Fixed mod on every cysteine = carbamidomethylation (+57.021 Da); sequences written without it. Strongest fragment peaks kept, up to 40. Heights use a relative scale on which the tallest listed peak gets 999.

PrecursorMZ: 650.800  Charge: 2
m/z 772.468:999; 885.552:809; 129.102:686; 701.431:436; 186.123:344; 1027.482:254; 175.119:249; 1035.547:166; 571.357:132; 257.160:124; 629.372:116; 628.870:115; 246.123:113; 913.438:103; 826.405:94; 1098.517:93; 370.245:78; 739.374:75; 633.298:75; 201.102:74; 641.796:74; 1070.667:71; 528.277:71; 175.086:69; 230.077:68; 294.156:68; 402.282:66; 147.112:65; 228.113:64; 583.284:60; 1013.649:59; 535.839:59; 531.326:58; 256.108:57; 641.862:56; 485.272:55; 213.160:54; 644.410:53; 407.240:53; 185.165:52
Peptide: W[Oxidation]ANSSGVSFSSR
Confidence: 99%
Other candidates: nothing close
Formula: C55H81N17O20 | Intensity explained: 19% | Bonds covered: 7 of 11 | Precursor neutral mass: 1299.585 Da | Order taken from the database: G6-V7, S8-S11
Peak annotations:
a1+ 175.09
y1+ 175.12
a2+ 246.12
b2-H2O+ 256.11
y5+ 583.28
prec-H2O++ 641.80
y7+ 739.37
y8+ 826.41
y9+ 913.44
y10+ 1027.48
y11+ 1098.52

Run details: The analysed material came from Borreliella burgdorferi. The sample: run type: fraction series; strain: B31-5A4; extract: total proteome, high pH reversed-phase fractionation; fraction: fraction 2.